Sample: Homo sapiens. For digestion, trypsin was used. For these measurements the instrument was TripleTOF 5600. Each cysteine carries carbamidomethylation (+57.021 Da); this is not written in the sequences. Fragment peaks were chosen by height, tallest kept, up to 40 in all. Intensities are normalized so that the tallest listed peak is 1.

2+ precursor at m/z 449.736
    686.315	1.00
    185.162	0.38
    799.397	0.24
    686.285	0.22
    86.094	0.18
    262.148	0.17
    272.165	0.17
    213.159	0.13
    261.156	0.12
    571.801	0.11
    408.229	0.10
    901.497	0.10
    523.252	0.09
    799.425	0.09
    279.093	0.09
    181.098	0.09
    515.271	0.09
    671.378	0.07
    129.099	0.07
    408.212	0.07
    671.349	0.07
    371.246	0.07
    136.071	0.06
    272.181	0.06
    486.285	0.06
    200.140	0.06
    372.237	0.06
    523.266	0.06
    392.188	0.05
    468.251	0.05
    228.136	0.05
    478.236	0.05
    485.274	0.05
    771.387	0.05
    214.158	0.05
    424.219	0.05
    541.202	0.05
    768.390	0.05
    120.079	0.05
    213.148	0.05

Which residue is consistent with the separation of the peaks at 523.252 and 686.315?
The observed gap, 163.063, agrees with the residue mass of tyrosine (Y), 163.063.

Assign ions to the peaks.
y5 686.315
a2 185.162
y6 799.397
Imm-L/I 86.094
b2 213.159
y2 261.156
y4 523.252
Imm-F 120.079

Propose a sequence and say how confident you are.
VLYDFNK (confidence 0.99)

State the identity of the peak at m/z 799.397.
The m/z 799.397 peak is y6, meaning the last 6 residues (LYDFNK), charge 1+.

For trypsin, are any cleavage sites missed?
No, none.